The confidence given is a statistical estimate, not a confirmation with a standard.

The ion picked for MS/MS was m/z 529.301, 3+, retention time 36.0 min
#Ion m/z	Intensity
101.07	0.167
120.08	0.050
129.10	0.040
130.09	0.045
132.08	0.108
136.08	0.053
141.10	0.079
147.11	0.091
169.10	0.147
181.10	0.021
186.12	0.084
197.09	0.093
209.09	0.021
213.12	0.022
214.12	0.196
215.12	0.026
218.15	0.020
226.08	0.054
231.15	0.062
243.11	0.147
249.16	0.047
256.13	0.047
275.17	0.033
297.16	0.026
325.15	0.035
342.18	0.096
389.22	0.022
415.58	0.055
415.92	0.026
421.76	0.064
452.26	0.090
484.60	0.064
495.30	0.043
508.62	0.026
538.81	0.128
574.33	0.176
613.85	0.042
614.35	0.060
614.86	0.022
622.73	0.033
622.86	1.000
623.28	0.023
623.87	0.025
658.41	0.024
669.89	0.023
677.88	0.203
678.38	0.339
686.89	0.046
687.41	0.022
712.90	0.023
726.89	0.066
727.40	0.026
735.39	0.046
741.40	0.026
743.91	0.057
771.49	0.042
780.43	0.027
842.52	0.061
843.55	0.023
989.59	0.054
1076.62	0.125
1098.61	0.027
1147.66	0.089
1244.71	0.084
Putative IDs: {"VNQPASFAIRLNGAK": "90%"}
Modified residues: none; Chemical formula: C70H116N22O20; Theoretical neutral mass: 1584.8736 Da; Protein match: Filamin-B (FLNB, O75369); Protein positions: 2302-2316
Assignments: {"imm Q": 101.07, "imm F": 120.08, "y1-H2O": 129.10, "y1-NH3": 130.09, "internal PA-CO": 141.10, "y1": 147.11, "internal PA": 169.10, "a2": 186.12, "b2-NH3": 197.09, "b2": 214.12, "internal NQ-CO": 215.12, "y2": 218.15, "internal NQ": 243.11, "internal PAS": 256.13, "y3": 275.17, "internal QPA": 297.16, "b3-NH3": 325.15, "b3": 342.18, "y4": 389.22, "y12 3+": 415.58, "y8 2+": 421.76, "y9 2+": 495.30, "y10 2+": 538.81, "y11 2+": 574.33, "y12-NH3 2+": 614.35, "y12 2+": 622.86, "y13-H2O 2+": 677.88, "y13-NH3 2+": 678.38, "y13 2+": 686.89, "y14-NH3 2+": 735.39, "y14 2+": 743.91, "y7": 771.49, "y8": 842.52, "y9": 989.59, "y10": 1076.62, "y11": 1147.66, "y12": 1244.71}

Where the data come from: Organism of origin: Homo sapiens. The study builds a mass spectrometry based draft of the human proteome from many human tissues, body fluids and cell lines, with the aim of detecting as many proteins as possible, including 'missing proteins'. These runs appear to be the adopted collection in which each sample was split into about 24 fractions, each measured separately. The digesting enzyme was trypsin. How were the ions fragmented? By HCD.